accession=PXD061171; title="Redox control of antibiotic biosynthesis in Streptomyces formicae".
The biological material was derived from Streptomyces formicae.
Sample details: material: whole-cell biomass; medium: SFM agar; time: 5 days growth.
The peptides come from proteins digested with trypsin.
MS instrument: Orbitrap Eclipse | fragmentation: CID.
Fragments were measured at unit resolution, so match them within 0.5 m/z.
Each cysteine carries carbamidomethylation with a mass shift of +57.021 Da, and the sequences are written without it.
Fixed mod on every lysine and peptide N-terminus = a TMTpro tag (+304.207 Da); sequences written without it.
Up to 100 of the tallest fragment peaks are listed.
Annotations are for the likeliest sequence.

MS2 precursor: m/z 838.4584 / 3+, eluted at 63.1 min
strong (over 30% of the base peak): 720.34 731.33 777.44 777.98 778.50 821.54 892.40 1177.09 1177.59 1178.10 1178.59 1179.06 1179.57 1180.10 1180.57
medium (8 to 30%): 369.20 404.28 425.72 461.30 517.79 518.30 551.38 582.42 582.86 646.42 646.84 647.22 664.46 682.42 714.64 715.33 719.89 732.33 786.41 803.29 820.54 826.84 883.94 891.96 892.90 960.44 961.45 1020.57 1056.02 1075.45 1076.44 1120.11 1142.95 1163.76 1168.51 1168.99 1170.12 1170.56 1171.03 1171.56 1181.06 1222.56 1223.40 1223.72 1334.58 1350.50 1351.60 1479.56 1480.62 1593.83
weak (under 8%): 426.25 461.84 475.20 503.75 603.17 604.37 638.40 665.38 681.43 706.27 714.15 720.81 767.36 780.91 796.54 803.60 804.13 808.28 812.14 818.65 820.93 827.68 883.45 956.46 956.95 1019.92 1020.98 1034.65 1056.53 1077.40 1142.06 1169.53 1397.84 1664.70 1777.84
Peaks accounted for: b1++ = 369.20; y3 = 404.28; b2++ = 425.72; b3++ = 461.30; y4 = 475.20; b4++ = 517.79; b5++ = 582.42; b6++ = 646.42; b7++ = 720.34; y6 = 731.33; y6 isotope = 732.33; b8++ = 777.44; b10++ = 892.40; y8 = 960.44; y8 isotope = 961.45; b12++ = 1019.92; b4 = 1034.65; b13++ = 1056.02; y9 = 1075.45; y9 isotope = 1076.44; b5 = 1163.76; b15++ = 1170.12; y10 = 1222.56; y10 isotope = 1223.40; y11 = 1350.50; y12 = 1479.56
Possible peptides: {"KIAIEQFDNDQQAQTR": "99%"}
Calculated monoisotopic mass: 2512.3531 Da
Share of listed intensity explained: 29%
Source protein: Putative arginine/ornithine binding protein (KY5_5402c, A0A291QF40)
Protein positions: 211-226
Taxon: Streptomyces formicae
Precursor neutral mass: 2512.353 Da
Order not shown by the fragments: N9-D10, Q14-T15